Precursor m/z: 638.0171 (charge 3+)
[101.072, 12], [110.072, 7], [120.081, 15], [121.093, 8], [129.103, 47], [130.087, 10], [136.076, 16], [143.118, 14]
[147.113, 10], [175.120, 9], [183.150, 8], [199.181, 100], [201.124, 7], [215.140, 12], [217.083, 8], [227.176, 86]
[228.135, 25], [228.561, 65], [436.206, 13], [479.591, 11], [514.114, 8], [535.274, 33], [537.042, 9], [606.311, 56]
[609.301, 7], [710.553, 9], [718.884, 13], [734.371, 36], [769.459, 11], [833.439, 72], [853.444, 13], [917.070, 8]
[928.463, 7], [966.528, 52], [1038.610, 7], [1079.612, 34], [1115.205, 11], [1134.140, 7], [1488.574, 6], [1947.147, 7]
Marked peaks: 101.072 [imm(Q)] | 129.103 [y1-H2O+] | 130.087 [y1-NH3+] | 147.113 [y1+] | 436.206 [y4+] | 535.274 [y5+] | 606.311 [y6+] | 734.371 [y7+] | 833.439 [y8+] | 853.444 [b9+] | 966.528 [b10+] | 1079.612 [b11+]
Match: KPAGPSVSELIVQAVSSS(+27.99)K
P(correct): 15%
Runners-up: KPAGPSVSELIVQAVS(+27.99)SSK (confidence 15%); KPAGPSVSELIVQAVSS(+27.99)SK (confidence 15%)
Too few site-determining ions to place the modification firmly.
Observed mass: 1911.029 Da

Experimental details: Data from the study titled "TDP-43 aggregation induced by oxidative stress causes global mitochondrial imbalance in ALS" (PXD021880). The origin of the sample is Mus musculus. Protease used: trypsin. The instrument in this experiment was Q Exactive HF. Charge deconvolution was applied to those fragments whose charge was readable.